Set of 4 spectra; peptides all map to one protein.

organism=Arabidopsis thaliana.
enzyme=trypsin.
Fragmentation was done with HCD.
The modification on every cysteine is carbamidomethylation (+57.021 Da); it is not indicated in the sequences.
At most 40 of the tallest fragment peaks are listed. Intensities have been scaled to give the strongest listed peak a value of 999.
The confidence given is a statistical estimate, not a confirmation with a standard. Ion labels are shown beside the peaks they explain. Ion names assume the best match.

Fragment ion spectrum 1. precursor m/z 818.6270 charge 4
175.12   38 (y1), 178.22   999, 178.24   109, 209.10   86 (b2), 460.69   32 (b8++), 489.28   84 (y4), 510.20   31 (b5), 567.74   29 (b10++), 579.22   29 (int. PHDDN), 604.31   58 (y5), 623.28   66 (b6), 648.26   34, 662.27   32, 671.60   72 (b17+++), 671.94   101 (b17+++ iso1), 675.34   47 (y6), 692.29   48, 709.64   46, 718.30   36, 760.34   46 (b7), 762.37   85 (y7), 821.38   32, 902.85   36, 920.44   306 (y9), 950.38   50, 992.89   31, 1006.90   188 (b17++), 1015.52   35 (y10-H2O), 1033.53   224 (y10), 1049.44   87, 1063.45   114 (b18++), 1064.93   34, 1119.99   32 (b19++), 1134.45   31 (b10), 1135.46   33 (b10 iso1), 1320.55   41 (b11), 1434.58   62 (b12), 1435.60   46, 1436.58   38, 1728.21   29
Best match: AHDADLHCVDWNPHDDNLILTGSADNTVR [secure]

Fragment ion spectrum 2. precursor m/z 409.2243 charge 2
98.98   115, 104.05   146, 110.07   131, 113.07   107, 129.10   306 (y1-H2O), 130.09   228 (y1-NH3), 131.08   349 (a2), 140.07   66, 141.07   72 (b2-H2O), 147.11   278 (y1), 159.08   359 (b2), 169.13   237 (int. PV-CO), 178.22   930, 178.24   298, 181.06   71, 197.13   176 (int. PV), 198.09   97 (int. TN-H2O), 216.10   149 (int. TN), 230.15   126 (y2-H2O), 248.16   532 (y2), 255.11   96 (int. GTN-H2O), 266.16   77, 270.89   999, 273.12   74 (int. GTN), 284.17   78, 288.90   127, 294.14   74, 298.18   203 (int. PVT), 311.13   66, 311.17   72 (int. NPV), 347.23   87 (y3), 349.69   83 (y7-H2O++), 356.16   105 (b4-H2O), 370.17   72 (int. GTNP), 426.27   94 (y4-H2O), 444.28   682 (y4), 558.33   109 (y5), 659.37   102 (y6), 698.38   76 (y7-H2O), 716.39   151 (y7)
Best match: TGTNPVTK [secure]

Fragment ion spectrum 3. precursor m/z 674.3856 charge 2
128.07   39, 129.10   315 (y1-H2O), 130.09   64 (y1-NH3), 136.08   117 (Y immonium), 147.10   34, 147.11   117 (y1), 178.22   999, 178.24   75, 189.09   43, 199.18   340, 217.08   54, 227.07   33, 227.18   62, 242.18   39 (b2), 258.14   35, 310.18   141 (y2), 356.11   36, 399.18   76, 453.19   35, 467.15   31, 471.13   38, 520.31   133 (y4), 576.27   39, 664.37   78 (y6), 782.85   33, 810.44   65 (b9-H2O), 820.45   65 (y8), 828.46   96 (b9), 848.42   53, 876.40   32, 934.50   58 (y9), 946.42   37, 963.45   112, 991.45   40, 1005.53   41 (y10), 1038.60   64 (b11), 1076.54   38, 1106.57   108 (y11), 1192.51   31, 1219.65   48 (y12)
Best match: KLTANGVGSPIYK [secure]

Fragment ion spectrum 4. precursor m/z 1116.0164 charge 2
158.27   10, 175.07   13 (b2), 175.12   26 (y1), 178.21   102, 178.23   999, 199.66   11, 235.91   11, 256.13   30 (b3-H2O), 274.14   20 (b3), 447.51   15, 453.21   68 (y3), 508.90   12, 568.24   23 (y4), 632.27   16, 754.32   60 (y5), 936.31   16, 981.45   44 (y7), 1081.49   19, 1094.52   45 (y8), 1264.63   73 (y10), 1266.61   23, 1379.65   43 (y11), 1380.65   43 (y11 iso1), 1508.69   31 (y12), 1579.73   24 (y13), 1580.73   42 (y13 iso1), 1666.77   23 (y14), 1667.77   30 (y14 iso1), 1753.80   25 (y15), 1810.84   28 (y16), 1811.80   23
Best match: SSVFGSSAEDGLLNIWDYDR [secure]

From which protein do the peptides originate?
WD-40 repeat-containing protein MSI4 (MSI4, O22607).

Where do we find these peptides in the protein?
TGTNPVTK (324-331), AHDADLHCVDWNPHDDNLILTGSADNTVR (335-363), KLTANGVGSPIYK (369-381), SSVFGSSAEDGLLNIWDYDR (399-418).

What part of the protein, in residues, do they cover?
The covered part amounts to 70 of 507 residues (14%).